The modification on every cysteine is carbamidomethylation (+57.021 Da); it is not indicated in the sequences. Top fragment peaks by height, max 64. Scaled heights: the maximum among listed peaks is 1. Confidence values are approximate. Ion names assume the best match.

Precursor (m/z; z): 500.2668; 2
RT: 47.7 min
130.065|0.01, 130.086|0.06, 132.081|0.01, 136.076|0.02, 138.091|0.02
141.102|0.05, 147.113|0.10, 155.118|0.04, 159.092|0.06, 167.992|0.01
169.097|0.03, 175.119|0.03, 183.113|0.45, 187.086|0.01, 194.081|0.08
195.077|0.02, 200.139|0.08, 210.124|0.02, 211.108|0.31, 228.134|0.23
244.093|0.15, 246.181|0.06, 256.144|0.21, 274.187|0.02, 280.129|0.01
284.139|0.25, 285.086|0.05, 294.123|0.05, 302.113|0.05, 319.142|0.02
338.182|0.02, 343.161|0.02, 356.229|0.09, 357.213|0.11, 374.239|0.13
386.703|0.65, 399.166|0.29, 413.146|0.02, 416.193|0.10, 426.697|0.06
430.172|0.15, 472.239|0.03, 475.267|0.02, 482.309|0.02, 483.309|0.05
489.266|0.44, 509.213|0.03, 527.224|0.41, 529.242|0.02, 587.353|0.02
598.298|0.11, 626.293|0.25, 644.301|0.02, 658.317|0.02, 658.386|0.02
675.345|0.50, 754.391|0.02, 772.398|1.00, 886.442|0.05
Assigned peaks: y1-NH3 = 130.09, y1 = 147.11, Imm-W = 159.09, a2 = 200.14, b2-H2O = 210.12, b2-NH3 = 211.11, b2 = 228.13, int. DQ = 244.09, y2 = 246.18, int. PW-CO = 256.14, int. PW = 284.14, int. WD = 302.11, int. DQV = 343.16, y3-H2O = 356.23, y3-NH3 = 357.21, y3 = 374.24, y6++ = 386.70, int. PWD = 399.17, int. WDQ = 430.17, y4-NH3 = 472.24, y4 = 489.27, int. PWDQ = 527.22, int. WDQV = 529.24, a5 = 598.30, b5 = 626.29, y5-NH3 = 658.32, y5 = 675.35, y6-H2O = 754.39, y6 = 772.40, y7 = 886.44
Best hit: LNPWDQVK
Estimated confidence: secure, 99%
Formula: C46H70N12O13
Monoisotopic mass: 998.5185 Da
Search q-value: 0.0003
From protein: Alpha-S2-casein (CSN1S2, P02663)
Taxon: Bos taurus
Observed mass: 998.519 Da
Peptide ends: one end was not made by the enzyme
Order not fixed by the main ion series: none

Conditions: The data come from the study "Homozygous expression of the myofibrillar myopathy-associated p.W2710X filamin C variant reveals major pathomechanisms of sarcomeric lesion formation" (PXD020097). Sample: Mus musculus. The sample: material: soleus muscle fiber sarcoplasm, laser-microdissected; extract: tryptic digest. enzyme=trypsin. For these measurements the instrument was Q Exactive.